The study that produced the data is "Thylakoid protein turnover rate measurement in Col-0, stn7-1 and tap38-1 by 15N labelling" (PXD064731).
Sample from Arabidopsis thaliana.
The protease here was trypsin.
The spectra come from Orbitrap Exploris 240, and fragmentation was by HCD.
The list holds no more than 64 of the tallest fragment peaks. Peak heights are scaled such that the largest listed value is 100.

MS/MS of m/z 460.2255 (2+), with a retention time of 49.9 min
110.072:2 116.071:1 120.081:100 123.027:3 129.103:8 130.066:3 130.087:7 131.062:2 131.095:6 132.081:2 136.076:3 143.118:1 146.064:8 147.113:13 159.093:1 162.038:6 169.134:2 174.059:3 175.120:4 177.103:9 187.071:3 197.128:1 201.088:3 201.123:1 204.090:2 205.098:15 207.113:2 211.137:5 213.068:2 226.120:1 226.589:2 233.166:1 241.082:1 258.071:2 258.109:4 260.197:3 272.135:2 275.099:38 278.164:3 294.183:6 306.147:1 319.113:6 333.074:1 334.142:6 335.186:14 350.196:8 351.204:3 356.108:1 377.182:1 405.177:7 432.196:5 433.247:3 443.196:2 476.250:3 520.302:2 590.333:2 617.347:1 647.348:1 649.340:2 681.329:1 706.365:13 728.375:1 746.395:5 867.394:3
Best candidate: [Acetyl]-MEEDLIK (confidence 90%)
Share of listed intensity explained: 13%; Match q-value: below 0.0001; Neutral mass: 918.436 Da; Order not fixed by the main ion series: E3-L5
Peak assignments: 147.113 (y1), 129.103 (y1-18), 146.064 (a1), 130.087 (y1-17), 746.395 (y6), 174.059 (b1), 260.197 (y2), 617.347 (y5)